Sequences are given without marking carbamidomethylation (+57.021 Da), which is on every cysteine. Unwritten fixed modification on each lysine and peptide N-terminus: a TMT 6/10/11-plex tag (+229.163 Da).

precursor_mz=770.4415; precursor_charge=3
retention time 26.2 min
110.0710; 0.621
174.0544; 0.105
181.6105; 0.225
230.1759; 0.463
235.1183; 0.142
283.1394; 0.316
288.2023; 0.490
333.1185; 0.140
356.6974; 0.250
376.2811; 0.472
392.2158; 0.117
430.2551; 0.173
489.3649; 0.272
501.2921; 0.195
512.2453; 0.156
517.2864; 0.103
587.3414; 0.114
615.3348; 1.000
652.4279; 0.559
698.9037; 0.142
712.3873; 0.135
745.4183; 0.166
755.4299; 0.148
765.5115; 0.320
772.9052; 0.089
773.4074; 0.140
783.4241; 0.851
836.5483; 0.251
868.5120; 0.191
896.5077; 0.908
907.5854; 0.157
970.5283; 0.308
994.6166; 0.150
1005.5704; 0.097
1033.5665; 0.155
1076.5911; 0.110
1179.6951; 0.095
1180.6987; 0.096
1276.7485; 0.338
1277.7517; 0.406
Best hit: AEANPALHPGQSAAIYLK
P(correct): 99%
Formula: C99[13C]8H171N25[15N]2O29
Mass error: +3.5 ppm
Bonds covered: 15 of 17
Source protein: Phenylalanine--tRNA ligase beta subunit (pheT, Q8XE32)
Protein positions: 638-655
Taxon: Escherichia coli
Precursor neutral mass: 2308.303 Da
Residues the ladder does not order: A1-E2, G10-Q11
Ions assigned: 615.3348 (b4) | 896.5077 (b7) | 783.4241 (b6) | 110.0710 (imm H) | 652.4279 (y3) | 376.2811 (y1) | 1277.7517 (y10 isotope) | 1276.7485 (y10) | 765.5115 (y4) | 283.1394 (int(ANP)) | 489.3649 (y2) | 836.5483 (y5) | 501.2921 (b3) | 868.5120 (a7) | 430.2551 (b2) | 907.5854 (y6) | 512.2453 (int(PGQSAA)) | 1033.5665 (b8) | 994.6166 (y7) | 755.4299 (y12-NH3++) | 235.1183 (int(HP)) | 698.9037 (y11-NH3++) | 773.4074 (b14++ isotope) | 712.3873 (b5) | 587.3414 (a4) | 517.2864 (b8++) | 1005.5704 (a8) | 1180.6987 (y9 isotope) | 1179.6951 (y9) | 772.9052 (b14++)

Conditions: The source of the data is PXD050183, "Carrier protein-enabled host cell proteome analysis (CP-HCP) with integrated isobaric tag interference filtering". The material is from Escherichia coli. Recorded for this sample: strain: DH5-alpha; material: cell lysate digest; medium: LB broth. Digestion: trypsin. The fragmentation method was HCD, and the measurements were made on Orbitrap Fusion.